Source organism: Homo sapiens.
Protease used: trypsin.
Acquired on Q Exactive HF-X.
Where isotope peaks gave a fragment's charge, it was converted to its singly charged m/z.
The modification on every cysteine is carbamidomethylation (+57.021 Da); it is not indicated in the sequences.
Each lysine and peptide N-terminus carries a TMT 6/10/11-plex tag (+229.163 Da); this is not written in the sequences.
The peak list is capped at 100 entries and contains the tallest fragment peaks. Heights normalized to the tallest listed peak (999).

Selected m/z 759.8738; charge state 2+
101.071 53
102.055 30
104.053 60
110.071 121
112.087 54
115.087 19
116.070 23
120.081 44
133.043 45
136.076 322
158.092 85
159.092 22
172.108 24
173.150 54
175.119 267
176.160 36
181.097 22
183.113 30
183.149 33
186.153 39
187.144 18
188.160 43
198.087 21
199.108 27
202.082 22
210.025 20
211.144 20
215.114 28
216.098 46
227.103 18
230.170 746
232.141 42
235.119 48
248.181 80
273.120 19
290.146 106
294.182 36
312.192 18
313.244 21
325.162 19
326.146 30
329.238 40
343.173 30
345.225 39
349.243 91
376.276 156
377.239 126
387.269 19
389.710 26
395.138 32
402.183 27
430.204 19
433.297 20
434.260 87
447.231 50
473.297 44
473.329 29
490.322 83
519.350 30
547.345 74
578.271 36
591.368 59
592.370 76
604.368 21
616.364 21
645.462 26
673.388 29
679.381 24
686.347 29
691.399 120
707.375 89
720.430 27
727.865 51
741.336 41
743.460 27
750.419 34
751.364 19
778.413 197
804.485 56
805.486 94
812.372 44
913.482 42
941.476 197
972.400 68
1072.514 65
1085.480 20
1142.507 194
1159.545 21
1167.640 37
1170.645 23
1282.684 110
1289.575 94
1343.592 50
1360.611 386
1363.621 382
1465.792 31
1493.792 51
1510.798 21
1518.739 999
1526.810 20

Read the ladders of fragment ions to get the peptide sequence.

The neutral mass is 1517.733 Da for the 2+ precursor at m/z 759.8738.

The y series goes from the C-terminus, and its starting value is water plus a proton (19.018):
y1 175.119: +156.101 = R
y2 232.141: +57.022 = G
y4 447.231: +215.090 = a gap that may be N + T, or Q + S (this step gives no order)
y5 578.271: +131.040 = M
y6 741.336: +163.065 = Y
y7 812.372: +71.036 = A
y8 972.400: +160.028 = C(+57.02)
y9 1085.480: +113.080 = L/I
y10 1142.507: +57.027 = G
Last y ion to MH+: 376.23 = F with the terminal +229.16

b ladder as read from the N-terminus, with a proton (1.007) as the base:
b1 377.239: +376.232 = F with the terminal +229.16
b2 434.260: +57.021 = G
b3 547.345: +113.085 = L/I
b4 707.375: +160.030 = C(+57.02)
b5 778.413: +71.038 = A
b6 941.476: +163.063 = Y
b7 1072.514: +131.038 = M
b8 1159.545: +87.031 = S
What is left from the last b ion to MH+ less water: 341.18 = a gap (residues unknown)

Across the two ladders, b 1159.545 to the complement of y 232.141: 128.06 = Q

The peptide in the match is FGLCAYMSQGR, at 1517.732 Da by calculation. Caveat: nothing in these steps tells L from I.

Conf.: 99%
Ion assignments:
101.071,Imm-Q
104.053,Imm-M
112.087,Imm-R-NH3
120.081,Imm-F
133.043,Imm-C(cam)
136.076,Imm-Y
158.092,y1-NH3
175.119,y1
215.114,y2-NH3
230.170,intact tag
232.141,y2
273.120,SQG internal
343.173,y3-NH3
349.243,a1
377.239,b1
395.138,CAY internal
402.183,GLCA internal
430.204,y4-NH3
434.260,b2
447.231,y4
519.350,a3
547.345,b3
578.271,y5
679.381,a4
707.375,b4
741.336,y6
750.419,a5
751.364,precursor-NH3++
778.413,b5
812.372,y7
913.482,a6
941.476,b6
972.400,y8
1072.514,b7
1085.480,y9
1142.507,y10
1159.545,b8
1518.739,precursor